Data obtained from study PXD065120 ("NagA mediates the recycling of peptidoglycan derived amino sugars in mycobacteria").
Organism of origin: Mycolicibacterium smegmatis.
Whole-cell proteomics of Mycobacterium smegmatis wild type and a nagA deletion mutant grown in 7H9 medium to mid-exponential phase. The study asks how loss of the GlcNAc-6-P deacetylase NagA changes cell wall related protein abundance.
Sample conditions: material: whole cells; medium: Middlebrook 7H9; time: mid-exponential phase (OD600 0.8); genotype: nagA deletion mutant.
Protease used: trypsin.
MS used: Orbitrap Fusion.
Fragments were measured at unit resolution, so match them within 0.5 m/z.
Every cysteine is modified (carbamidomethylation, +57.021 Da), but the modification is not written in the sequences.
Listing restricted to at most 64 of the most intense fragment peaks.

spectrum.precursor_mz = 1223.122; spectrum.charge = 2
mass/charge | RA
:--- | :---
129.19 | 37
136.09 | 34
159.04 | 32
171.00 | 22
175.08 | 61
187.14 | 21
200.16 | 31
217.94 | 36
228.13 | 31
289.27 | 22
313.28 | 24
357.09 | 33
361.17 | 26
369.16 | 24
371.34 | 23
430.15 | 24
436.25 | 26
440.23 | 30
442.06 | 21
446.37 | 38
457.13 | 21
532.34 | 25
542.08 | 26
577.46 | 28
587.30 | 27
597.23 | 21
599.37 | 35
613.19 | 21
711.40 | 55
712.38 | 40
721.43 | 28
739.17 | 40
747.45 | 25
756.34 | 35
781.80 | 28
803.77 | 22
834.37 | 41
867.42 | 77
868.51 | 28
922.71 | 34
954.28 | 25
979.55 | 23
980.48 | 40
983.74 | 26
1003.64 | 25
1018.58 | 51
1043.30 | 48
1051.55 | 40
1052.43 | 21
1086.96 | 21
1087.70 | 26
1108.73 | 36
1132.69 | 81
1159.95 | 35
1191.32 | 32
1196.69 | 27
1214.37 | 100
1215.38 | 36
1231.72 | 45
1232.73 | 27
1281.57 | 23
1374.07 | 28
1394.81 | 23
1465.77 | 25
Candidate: AAEAGSDHQLAYVNALTTSVLSAR
ID confidence: confident
Modifications: none; Backbone bonds with an ion: 12 of 23; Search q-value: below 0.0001
Explained peaks:
- Imm-Y, 136.09
- y1, 175.08
- y2-H2O, 228.13
- y4, 446.37
- b8-H2O, 721.43
- b8, 739.17
- y8, 834.37
- b9, 867.42
- b9 iso1, 868.51
- y17²⁺, 922.71
- b10, 980.48
- y10, 1018.58
- b11, 1051.55
- b11 iso1, 1052.43
- y21²⁺, 1087.70
- y11, 1132.69
- b12-H2O, 1196.69
- prec-H2O²⁺, 1214.37
- y12, 1231.72
- y12 iso1, 1232.73
- y13, 1394.81
- y14, 1465.77